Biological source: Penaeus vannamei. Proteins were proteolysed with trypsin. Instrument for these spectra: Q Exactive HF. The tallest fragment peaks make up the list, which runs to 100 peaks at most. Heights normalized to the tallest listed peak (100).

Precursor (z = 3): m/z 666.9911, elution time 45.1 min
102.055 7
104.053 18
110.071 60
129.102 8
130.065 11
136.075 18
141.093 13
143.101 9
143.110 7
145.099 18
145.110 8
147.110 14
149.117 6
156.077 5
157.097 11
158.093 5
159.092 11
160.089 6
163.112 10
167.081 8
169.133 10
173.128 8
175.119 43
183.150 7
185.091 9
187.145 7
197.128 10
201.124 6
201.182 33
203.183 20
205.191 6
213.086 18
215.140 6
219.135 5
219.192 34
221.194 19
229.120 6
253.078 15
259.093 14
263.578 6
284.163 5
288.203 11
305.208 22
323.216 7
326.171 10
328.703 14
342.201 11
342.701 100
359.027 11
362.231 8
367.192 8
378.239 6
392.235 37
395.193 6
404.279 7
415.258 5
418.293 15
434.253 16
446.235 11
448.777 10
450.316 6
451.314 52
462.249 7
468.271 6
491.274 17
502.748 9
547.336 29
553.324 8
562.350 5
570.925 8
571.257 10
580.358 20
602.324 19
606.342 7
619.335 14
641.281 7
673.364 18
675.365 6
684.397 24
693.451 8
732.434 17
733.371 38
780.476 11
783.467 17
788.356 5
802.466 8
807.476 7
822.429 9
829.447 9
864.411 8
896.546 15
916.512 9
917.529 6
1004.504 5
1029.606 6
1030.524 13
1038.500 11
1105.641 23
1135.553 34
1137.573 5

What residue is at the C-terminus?
Arginine, R.

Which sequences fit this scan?
(itraq8)-GEQNMPSEFNVWTR
Match confidence: 0.99

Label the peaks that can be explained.
102.06 Imm-E | 104.05 Imm-M | 158.09 y1-NH3 | 159.09 Imm-W | 175.12 y1 | 362.23 b1 | 462.25 y3 | 491.27 b2 | 619.34 b3 | 675.37 y5 | 733.37 b4 | 822.43 y6 | 864.41 b5 | 1038.50 y8 | 1135.55 y9
Apparently also in the isolation window: (itraq8)-ELHVIPDLSLEK(itraq8)/3 at m/z 667.73, with 547.34 b2 | 580.36 y2 | 684.40 b3 | 780.48 y4 | 783.47 b4 | 896.55 b5 | 1105.64 y7